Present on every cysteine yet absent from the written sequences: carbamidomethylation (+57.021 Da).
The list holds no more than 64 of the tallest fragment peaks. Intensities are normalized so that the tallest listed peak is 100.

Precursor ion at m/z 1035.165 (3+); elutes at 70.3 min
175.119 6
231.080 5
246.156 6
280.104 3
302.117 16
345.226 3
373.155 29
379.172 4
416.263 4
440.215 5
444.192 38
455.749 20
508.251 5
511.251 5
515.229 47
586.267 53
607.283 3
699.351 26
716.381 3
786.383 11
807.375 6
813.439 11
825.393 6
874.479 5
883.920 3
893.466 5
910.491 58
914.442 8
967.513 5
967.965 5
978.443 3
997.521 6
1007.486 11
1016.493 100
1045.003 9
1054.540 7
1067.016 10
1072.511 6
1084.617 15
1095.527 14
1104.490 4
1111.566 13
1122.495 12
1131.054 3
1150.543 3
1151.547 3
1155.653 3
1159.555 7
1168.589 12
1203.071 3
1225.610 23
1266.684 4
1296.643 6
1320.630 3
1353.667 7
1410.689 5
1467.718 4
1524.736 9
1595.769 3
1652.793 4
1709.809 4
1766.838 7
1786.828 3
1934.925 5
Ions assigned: [(175.119, "y1 +R"), (246.156, "y2 +A"), (345.226, "y3 +V"), (416.263, "y4 +A"), (716.381, "y7 +GGW"), (813.439, "y8 +P"), (910.491, "y9 +P"), (455.749, "y9++"), (997.521, "y10 +S"), (1054.540, "y11 +G"), (1111.566, "y12 +G"), (1168.589, "y13 +G"), (1225.610, "y14 +G"), (1296.643, "y15 +A"), (1353.667, "y16 +G"), (1410.689, "y17 +G"), (1467.718, "y18 +G"), (1524.736, "y19 +G"), (1595.769, "y20 +A"), (1652.793, "y21 +G"), (1709.809, "y22 +G"), (1766.838, "y23 +G"), (883.920, "y23++"), (1934.925, "y25 +PA"), (967.965, "y25++"), (1016.493, "y26++ +P"), (1067.016, "y27++ +T"), (1095.527, "y28++ +G"), (1131.054, "y29++ +A"), (1159.555, "y30++ +G"), (1203.071, "y31++ +S"), (231.080, "b2 +[+27.9949]-MA"), (302.117, "b3 +A"), (373.155, "b4 +A"), (444.192, "b5 +A"), (515.229, "b6 +A"), (586.267, "b7 +A"), (699.351, "b8 +L"), (786.383, "b9 +S"), (914.442, "b11 +GA"), (1072.511, "b13 +GT"), (893.466, "y9-NH3"), (1007.486, "y26-H2O++"), (1150.543, "y30-H2O++"), (825.393, "b10-H2O"), (1151.547, "b14-H2O")]
Match: [+27.9949]-MAAAAAALSGAGTPPAGGGAGGGGAGGGGSPPGGWAVAR (prob. 90%)
Modified residues: formylation on the N-terminus
Molecular formula: C130H203N43O44S
Monoisotopic mass: 3102.4690 Da
Matched intensity: 87%
Bonds covered: 34 of 38
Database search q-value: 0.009
Protein's organism: Homo sapiens
Observed mass: 3102.473 Da

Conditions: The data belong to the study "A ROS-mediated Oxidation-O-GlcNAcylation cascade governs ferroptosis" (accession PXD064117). Sample organism: Homo sapiens. The sample: material: immunoprecipitated FOXK2 protein; extract: FOXK2 immunoprecipitation, S-Trap digest. The peptides result from digestion with trypsin. Fragmentation: HCD; instrument: Orbitrap Fusion Lumos.